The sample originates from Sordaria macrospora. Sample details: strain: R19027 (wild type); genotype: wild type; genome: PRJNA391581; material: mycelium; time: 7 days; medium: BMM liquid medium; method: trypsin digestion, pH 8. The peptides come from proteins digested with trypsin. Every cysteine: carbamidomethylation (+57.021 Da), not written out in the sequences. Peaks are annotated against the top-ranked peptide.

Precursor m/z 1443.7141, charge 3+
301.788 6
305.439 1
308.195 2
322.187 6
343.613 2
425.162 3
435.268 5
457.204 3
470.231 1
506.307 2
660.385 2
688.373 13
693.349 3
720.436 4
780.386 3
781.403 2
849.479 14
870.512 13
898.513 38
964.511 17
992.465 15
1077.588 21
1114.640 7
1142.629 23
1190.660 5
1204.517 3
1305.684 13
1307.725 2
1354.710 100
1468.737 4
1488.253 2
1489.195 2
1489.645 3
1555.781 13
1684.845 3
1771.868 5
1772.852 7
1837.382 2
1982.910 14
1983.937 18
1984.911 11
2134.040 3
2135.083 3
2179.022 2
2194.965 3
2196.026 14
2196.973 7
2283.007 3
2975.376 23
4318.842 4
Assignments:
m/z 322.187: y2 +FR
m/z 435.268: y3 +L
m/z 506.307: y4 +A
m/z 720.436: y6 +TL
m/z 849.479: y7 +E
m/z 964.511: y8 +D
m/z 1077.588: y9 +L
m/z 1190.660: y10 +I
m/z 1305.684: y11 +D
m/z 1468.737: y12 +Y
m/z 1555.781: y13 +S
m/z 1684.845: y14 +E
m/z 1771.868: y15 +S
m/z 1983.937: y17 +PD
m/z 992.465: y17²⁺
m/z 2196.026: y19 +PD
m/z 2975.376: y27
m/z 1772.852: y32²⁺
m/z 688.373: b6
m/z 898.513: b8 +PL
m/z 1142.629: b10 +PF
m/z 1354.710: b12 +PD
m/z 2179.022: y19-NH3
m/z 870.512: a8
m/z 1114.640: a10
m/z 308.195: int. PLP
m/z 425.162: int. PDPD
m/z 457.204: int. PFPD
Ranking:
  IRGPTYPLPFPDPPLAANESPDPDSESYDILDETLALFR (0.99)
PTMs: none
Formula: C197H294N46O64
Calculated mass: 4328.1165 Da
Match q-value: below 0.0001